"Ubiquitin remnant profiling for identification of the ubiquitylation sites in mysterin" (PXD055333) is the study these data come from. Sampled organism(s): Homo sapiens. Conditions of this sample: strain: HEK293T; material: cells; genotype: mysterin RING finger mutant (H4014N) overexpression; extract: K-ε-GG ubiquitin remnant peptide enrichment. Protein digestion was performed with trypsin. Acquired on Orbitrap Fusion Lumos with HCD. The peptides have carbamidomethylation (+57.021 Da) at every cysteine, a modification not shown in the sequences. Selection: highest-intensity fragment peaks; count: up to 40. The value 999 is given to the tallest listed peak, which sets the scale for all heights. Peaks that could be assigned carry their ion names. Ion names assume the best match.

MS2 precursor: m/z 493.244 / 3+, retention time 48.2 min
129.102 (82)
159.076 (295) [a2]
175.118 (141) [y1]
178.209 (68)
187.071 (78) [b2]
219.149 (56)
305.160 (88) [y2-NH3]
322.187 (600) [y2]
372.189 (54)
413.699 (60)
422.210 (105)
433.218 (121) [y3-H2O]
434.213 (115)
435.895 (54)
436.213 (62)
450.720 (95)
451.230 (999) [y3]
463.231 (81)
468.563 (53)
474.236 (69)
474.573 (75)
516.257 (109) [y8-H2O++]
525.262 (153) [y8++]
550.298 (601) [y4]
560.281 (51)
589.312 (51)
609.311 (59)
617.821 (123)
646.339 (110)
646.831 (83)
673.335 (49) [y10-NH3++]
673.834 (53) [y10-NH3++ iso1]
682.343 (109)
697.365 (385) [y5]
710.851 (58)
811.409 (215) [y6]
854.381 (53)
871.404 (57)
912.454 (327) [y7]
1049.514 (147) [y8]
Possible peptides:
1. DAK[+114.0429]HTNFVEFR | 99%
Elemental formula: C65H96N20O20
Backbone bonds with an ion: 9 of 10
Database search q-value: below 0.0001
Protein match: AP-2 complex subunit sigma (AP2S1, P53680)
Protein positions: 43-53
Organism: Homo sapiens
Observed mass: 1476.710 Da
Order taken from the database: D1-A2